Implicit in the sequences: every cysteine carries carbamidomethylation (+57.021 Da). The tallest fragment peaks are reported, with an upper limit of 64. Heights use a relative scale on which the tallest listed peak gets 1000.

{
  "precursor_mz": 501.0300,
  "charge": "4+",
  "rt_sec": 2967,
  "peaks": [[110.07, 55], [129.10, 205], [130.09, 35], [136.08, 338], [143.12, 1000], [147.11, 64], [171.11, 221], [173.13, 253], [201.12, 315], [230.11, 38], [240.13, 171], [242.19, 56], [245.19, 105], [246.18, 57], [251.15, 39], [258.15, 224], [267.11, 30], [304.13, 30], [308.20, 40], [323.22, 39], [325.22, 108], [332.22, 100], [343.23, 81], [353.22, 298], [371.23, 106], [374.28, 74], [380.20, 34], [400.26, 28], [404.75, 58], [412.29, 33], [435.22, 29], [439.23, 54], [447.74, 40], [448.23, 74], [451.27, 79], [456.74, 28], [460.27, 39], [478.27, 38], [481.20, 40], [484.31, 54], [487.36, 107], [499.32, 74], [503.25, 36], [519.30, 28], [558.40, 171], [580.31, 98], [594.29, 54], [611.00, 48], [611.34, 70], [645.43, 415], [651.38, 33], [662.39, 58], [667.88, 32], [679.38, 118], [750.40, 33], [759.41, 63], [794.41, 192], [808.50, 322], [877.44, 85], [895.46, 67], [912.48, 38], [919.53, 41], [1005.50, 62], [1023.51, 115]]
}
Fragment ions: 147.11: y1 +K, 246.18: y2 +V, 374.28: y3 +K, 487.36: y4 +L, 558.40: y5 +A, 645.43: y6 +S, 323.22: y6(2+), 808.50: y7 +Y, 404.75: y7(2+), 519.30: y9(2+) +TQ, 759.41: y13(2+), 611.00: y16(3+) +SLL, 171.11: b2 +GI, 258.15: b3 +S, 371.23: b4 +L, 484.31: b5 +L, 129.10: y1-H2O, 130.09: y1-NH3, 919.53: y8-NH3, 460.27: y8-NH3(2+), 240.13: b3-H2O, 353.22: b4-H2O, 143.12: a2, 343.23: a4, 173.13: int IS-CO, 201.12: int IS, 230.11: int TQ, 242.19: int LK, 251.15: int LH, 267.11: int HE, 380.20: int LHE, 400.26: int SALK, 412.29: int ALKV, 435.22: int YSAL, 451.27: int SLLH, 481.20: int HEVD, 110.07: H immonium, 136.08: Y immonium, 611.34: y16(3+)+i
Proposed peptide: GISLLHEVDTQYSALKVK
Reliability: 0.99
Modified residues: none; Measured neutral mass: 2000.091 Da

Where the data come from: Derived from Homo sapiens. Proteolysis: trypsin. Fragmentation type: HCD.